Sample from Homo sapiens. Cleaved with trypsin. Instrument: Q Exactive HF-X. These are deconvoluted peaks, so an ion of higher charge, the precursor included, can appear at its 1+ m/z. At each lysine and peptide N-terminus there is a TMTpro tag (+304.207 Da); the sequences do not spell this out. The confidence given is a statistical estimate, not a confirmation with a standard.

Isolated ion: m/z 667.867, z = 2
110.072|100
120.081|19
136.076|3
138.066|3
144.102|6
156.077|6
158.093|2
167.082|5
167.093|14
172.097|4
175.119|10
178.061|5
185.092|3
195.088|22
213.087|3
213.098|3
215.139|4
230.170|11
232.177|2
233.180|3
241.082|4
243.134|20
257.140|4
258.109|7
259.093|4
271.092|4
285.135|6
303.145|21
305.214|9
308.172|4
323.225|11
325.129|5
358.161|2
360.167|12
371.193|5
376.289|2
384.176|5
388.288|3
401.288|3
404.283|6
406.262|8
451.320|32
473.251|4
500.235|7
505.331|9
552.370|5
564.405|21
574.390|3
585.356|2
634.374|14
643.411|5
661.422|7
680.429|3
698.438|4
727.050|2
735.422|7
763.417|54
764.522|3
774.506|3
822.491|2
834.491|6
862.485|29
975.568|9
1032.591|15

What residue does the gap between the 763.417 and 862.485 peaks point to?
Difference 99.068, in line with valine (V) (residue mass 99.068).

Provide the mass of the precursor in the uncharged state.
The value is 1333.719 Da, the product of (m/z − 1.00728) and 2.

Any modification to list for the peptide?
None.

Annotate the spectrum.
110.072 imm. H, 120.081 imm. F, 167.093 int GH-CO, 195.088 int GH, 241.082 int EE-H2O, 259.093 int EE, 285.135 y2-H2O, 303.145 y2, 305.214 intact tag, 308.172 int LGH, 358.161 int VEE, 360.167 y3, 406.262 b1, 473.251 y4, 505.331 b2, 634.374 b3, 735.422 a4, 763.417 b4, 834.491 a5, 862.485 b5, 975.568 b6, 1032.591 b7

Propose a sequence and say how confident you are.
TVEEVLGHF - 0.99